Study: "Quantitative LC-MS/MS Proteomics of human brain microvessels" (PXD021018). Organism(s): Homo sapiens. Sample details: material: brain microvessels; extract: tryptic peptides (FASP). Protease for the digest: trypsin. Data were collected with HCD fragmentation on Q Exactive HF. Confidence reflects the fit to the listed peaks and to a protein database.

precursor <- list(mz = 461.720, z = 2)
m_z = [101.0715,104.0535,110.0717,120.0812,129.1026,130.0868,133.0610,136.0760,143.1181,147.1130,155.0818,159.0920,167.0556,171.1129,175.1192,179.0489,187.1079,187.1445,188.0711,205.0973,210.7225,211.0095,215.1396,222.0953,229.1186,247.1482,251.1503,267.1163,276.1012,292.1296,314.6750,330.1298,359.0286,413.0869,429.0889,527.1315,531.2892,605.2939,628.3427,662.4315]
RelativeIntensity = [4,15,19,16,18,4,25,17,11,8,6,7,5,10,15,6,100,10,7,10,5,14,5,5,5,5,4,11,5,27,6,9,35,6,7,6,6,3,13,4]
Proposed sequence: FKDDVMPA
Assignment confidence: 40%
Measured neutral mass: 921.425 Da
Identified fragments: 187.1079 -> y2 | 605.2939 -> b5 | 330.1298 -> internal-DDV | 104.0535 -> M immonium | 120.0812 -> F immonium